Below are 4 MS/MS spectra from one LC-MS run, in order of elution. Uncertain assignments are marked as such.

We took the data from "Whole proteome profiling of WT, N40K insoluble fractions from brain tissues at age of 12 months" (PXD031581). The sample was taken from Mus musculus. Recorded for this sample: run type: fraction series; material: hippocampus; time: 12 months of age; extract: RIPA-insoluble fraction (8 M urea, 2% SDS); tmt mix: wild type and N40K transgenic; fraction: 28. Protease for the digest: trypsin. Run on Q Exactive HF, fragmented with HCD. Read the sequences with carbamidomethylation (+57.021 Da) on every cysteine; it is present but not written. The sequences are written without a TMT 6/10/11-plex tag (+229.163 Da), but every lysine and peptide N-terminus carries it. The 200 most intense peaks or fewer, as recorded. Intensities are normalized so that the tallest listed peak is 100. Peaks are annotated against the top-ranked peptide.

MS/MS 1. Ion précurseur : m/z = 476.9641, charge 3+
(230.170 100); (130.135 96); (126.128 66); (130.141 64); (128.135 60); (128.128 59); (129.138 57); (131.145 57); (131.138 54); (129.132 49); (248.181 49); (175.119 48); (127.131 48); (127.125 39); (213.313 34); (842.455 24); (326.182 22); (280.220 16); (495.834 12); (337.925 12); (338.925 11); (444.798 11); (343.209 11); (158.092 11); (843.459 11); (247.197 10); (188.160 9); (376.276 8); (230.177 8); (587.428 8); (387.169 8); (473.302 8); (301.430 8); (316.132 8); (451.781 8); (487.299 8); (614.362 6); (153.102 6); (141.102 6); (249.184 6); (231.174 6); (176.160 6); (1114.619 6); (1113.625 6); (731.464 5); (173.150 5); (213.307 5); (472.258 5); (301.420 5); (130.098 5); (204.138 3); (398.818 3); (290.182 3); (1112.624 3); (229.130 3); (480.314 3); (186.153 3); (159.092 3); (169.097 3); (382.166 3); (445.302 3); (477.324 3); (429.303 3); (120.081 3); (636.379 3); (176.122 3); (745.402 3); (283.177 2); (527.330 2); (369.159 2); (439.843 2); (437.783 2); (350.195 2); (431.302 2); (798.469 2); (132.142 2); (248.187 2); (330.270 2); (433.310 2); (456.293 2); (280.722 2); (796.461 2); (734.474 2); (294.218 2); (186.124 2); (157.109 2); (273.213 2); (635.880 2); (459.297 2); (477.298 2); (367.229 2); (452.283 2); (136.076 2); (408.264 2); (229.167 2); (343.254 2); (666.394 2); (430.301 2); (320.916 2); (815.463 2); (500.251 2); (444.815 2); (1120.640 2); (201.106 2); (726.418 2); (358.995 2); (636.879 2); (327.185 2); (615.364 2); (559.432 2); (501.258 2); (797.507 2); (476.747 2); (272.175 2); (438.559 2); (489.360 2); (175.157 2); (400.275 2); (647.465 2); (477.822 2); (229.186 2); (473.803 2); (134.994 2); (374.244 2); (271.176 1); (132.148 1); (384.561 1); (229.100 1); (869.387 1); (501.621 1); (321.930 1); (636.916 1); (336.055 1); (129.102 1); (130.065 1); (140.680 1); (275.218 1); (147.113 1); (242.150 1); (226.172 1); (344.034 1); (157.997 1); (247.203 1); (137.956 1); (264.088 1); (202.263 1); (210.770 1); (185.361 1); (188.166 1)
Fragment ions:
- y1 +R, 175.119
- y3 +PA, 343.209
- y4 +I, 456.293
- y5 +A, 527.330
- y6 +S, 614.362
- y7 +M, 745.402
- y8 +P, 842.455
- b1 +K, 587.428
- b1(2+), 294.218
- b3(2+) +PM, 408.264
- b4(2+) +S, 451.781
- b5(2+) +A, 487.299
- y1-H2O, 157.109
- y1-NH3, 158.092
- y2-NH3, 229.130
- y3-NH3, 326.182
- b3-H2O, 797.507
- a1, 559.432
- internal PMS, 316.132
- internal PMSA, 387.169
- internal PMSAI, 500.251
- cleaved tag, 230.170
- reporter ion, 126.128
- reporter ion, 127.125
- reporter ion, 127.131
- reporter ion, 128.128
- reporter ion, 128.135
- reporter ion, 129.132
- reporter ion, 129.138
- reporter ion, 130.135
- reporter ion, 130.141
- reporter ion, 131.138
- reporter ion, 131.145
- reporter ion+i, 132.142
- reporter ion+i, 132.148
- y1+i, 176.122
- cleaved tag+i, 231.174
- y3-NH3+i, 327.185
- b4(2+)+i, 452.283
- y6+i, 615.364
- y8+i, 843.459
Top candidate: KPMSAIPAR, probability 0.99
Source protein: Ras-specific guanine nucleotide-releasing factor 1 (Rasgrf1, P27671)

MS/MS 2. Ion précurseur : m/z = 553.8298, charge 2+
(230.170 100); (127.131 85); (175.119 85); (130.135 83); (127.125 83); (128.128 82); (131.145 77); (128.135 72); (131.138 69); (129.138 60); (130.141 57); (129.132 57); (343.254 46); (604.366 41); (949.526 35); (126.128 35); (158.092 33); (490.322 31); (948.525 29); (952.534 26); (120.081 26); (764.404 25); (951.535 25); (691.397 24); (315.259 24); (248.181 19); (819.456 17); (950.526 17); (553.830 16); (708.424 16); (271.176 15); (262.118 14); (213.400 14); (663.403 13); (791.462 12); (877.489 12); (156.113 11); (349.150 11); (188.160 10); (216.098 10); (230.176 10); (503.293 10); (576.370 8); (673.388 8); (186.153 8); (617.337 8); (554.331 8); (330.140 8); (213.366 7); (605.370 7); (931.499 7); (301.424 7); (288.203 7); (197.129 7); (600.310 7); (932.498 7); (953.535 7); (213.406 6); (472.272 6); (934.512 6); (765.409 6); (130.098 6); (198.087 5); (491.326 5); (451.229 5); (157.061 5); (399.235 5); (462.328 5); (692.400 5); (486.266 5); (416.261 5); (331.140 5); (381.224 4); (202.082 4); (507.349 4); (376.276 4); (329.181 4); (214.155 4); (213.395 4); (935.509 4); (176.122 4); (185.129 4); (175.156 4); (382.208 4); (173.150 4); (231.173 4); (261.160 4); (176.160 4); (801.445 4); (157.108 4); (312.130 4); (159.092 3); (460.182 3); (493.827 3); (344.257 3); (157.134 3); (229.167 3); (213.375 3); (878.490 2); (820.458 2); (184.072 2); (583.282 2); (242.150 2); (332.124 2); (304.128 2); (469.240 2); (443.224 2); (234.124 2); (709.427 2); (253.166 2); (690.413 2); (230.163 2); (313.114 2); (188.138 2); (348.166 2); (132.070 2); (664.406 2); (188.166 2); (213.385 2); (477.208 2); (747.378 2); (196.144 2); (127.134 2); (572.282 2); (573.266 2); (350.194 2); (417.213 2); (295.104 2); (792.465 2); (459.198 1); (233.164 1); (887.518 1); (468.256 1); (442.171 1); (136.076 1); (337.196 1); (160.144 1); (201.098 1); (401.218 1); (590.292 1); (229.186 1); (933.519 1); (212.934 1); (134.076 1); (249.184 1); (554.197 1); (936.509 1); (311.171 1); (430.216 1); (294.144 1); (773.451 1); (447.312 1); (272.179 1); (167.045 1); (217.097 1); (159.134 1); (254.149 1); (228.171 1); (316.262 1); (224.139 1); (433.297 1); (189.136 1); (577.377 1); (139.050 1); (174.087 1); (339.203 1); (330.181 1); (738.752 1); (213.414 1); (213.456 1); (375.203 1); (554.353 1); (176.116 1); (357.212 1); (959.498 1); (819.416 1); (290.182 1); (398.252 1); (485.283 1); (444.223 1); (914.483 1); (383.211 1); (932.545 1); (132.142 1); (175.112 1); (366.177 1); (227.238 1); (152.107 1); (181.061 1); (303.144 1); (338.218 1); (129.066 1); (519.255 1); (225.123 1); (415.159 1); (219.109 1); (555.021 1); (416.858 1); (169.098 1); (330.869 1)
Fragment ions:
- y1 +R, 175.119
- y2 +L, 288.203
- y3 +Q, 416.261
- y4 +S, 503.293
- y5 +N, 617.337
- y6 +F, 764.404
- b1 +L, 343.254
- b2 +F, 490.322
- b3 +N, 604.366
- b4 +S, 691.397
- b5 +Q, 819.456
- b6 +L, 932.545
- y1-H2O, 157.108
- y1-NH3, 158.092
- y2-NH3, 271.176
- y3-H2O, 398.252
- y3-NH3, 399.235
- y4-H2O, 485.283
- y4-NH3, 486.266
- y5-NH3, 600.310
- y6-NH3, 747.378
- b4-H2O, 673.388
- b5-H2O, 801.445
- a1, 315.259
- a2, 462.328
- a3, 576.370
- a4, 663.403
- a5, 791.462
- precursor(2+), 553.830
- internal NS-CO, 174.087
- internal NS-H2O, 184.072
- internal SQ-H2O, 198.087
- internal NS, 202.082
- internal QL-CO, 214.155
- internal SQ, 216.098
- internal FN-CO, 234.124
- internal QL, 242.150
- internal FN, 262.118
- internal SQL-H2O, 311.171
- internal NSQ-H2O, 312.130
- internal SQL, 329.181
- internal NSQ, 330.140
- internal FNS-H2O, 331.140
- internal FNS, 349.150
- internal NSQL, 443.224
- internal FNSQ, 477.208
- imm F, 120.081
- cleaved tag, 230.170
- reporter ion, 126.128
- reporter ion, 127.125
- reporter ion, 127.131
- reporter ion, 127.134
- reporter ion, 128.128
- reporter ion, 128.135
- reporter ion, 129.132
- reporter ion, 129.138
- reporter ion, 130.135
- reporter ion, 130.141
- reporter ion, 131.138
- reporter ion, 131.145
- reporter ion+i, 132.142
- y1+i, 176.122
- cleaved tag+i, 231.173
- y2-NH3+i, 272.179
- a1+i, 316.262
- internal SQL+i, 330.181
- b1+i, 344.257
- internal NSQL+i, 444.223
- b2+i, 491.326
- precursor(2+)+i, 554.331
- a3+i, 577.377
- b3+i, 605.370
- a4+i, 664.406
- b4+i, 692.400
- y6+i, 765.409
- a5+i, 792.465
- b5+i, 820.458
Top candidate: LFNSQLR, probability 0.99
Source protein: DLG associated protein 1 (Dlgap1, A0A3B2WD59)

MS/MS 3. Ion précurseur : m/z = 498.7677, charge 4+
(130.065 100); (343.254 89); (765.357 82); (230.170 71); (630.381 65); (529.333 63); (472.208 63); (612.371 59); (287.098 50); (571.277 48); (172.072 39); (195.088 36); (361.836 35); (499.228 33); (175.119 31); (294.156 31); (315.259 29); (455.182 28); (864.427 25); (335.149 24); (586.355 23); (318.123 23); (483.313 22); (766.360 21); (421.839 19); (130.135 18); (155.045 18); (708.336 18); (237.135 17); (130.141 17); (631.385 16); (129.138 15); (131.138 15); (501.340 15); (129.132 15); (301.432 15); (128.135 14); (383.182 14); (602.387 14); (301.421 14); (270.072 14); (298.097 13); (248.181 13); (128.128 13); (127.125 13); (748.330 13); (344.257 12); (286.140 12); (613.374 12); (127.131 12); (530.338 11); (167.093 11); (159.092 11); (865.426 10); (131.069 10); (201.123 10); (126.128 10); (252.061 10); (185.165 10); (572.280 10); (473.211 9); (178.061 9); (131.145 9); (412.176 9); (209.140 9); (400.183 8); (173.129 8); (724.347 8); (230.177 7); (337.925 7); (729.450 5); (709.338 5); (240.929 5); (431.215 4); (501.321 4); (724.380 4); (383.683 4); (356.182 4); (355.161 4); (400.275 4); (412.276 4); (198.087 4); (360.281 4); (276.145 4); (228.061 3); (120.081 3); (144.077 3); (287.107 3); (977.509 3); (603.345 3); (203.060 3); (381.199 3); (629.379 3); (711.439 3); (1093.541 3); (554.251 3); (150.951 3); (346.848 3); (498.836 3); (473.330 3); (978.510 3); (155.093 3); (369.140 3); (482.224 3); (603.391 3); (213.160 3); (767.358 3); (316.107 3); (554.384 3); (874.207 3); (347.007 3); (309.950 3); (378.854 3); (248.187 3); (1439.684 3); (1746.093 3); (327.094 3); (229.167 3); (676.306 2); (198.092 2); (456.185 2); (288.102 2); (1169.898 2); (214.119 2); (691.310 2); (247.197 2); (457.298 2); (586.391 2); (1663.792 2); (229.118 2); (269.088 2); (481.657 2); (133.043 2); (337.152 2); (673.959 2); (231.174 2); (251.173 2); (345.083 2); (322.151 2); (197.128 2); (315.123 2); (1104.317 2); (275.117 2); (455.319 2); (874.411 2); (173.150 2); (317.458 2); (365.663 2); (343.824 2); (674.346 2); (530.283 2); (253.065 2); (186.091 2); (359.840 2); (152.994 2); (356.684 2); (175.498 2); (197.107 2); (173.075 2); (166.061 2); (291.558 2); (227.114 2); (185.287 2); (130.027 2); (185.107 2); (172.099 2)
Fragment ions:
- y1 +R, 175.119
- y2 +C, 335.149
- y3 +H, 472.208
- y4 +V, 571.277
- y4(2+), 286.140
- y5 +H, 708.336
- y6 +G, 765.357
- y6(2+), 383.182
- y7 +V, 864.427
- y8 +L, 977.509
- b1 +L, 343.254
- b2 +W, 529.333
- b3 +T, 630.381
- b4 +V, 729.450
- y2-NH3, 318.123
- y3-NH3, 455.182
- y4-NH3, 554.251
- y5-NH3, 691.310
- y6-NH3, 748.330
- b3-H2O, 612.371
- b4-H2O, 711.439
- a1, 315.259
- a2, 501.340
- a3, 602.387
- internal NG-CO, 144.077
- internal GH-CO, 167.093
- internal NG, 172.072
- internal TV-CO, 173.129
- internal LV-CO, 185.165
- internal GH, 195.088
- internal TV, 201.123
- internal HV-CO, 209.140
- internal LV, 213.160
- internal VN, 214.119
- internal DL, 229.118
- internal HV, 237.135
- internal NGD, 287.098
- internal VGH, 294.156
- internal HC, 298.097
- internal NGDL, 400.183
- internal GHVH, 431.215
- imm C(cam), 133.043
- imm W, 159.092
- cleaved tag, 230.170
- reporter ion, 126.128
- reporter ion, 127.125
- reporter ion, 127.131
- reporter ion, 128.128
- reporter ion, 128.135
- reporter ion, 129.132
- reporter ion, 129.138
- reporter ion, 130.135
- reporter ion, 130.141
- reporter ion, 131.138
- reporter ion, 131.145
- internal NG+i, 173.075
- cleaved tag+i, 231.174
- internal NGD+i, 288.102
- b1+i, 344.257
- y6(2+)+i, 383.683
- y3-NH3+i, 456.185
- y3+i, 473.211
- b2+i, 530.338
- y4+i, 572.280
- a3+i, 603.391
- b3-H2O+i, 613.374
- b3+i, 631.385
- y5+i, 709.338
- y6+i, 766.360
- y6+2i, 767.358
- y7+i, 865.426
- y8+i, 978.510
Top candidate: LWTVNGDLVGHVHCR, probability 0.99

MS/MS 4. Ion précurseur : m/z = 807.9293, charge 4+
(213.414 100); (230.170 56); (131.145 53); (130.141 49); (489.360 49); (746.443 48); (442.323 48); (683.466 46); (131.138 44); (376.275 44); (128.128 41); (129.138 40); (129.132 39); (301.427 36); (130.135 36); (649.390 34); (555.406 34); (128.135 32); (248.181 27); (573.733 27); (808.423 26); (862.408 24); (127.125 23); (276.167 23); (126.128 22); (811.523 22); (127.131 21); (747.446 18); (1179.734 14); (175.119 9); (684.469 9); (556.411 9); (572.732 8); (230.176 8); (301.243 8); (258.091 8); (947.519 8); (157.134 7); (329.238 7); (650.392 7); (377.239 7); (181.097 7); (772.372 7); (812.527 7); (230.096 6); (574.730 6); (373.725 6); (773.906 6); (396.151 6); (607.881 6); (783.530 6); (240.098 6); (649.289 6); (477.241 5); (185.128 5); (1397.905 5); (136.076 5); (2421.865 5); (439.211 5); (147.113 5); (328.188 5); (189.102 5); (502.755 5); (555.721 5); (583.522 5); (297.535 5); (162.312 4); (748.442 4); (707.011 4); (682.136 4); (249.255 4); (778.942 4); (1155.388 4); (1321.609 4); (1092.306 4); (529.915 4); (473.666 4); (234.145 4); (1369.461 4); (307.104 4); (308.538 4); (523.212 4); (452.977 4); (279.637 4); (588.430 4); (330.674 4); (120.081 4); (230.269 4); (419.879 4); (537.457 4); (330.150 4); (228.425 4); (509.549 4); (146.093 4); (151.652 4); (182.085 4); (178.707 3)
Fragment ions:
- y1 +K, 376.275
- y2 +L, 489.360
- y3 +C, 649.390
- y4 +P, 746.443
- y4(2+), 373.725
- y6 +SN, 947.519
- b1 +V, 329.238
- b2 +I, 442.323
- b3 +I, 555.406
- b4 +Q, 683.466
- b5 +Q, 811.523
- b9, 1179.734
- a1, 301.243
- a5, 783.530
- internal GLHM, 439.211
- cleaved tag, 230.170
- reporter ion, 126.128
- reporter ion, 127.125
- reporter ion, 127.131
- reporter ion, 128.128
- reporter ion, 128.135
- reporter ion, 129.132
- reporter ion, 129.138
- reporter ion, 130.135
- reporter ion, 130.141
- reporter ion, 131.138
- reporter ion, 131.145
- b3+i, 556.411
- y3+i, 650.392
- b4+i, 684.469
- y4+i, 747.446
- b5+i, 812.527
Top candidate: VIIQQPTGLHMPM(+15.99)SM(+15.99)NELSNPCLK, probability 0.35 or VIIQQPTGLHM(+15.99)PMSM(+15.99)NELSNPCLK, probability 0.30 or VIIQQPTGLHM(+15.99)PM(+15.99)SMNELSNPCLK, probability 0.25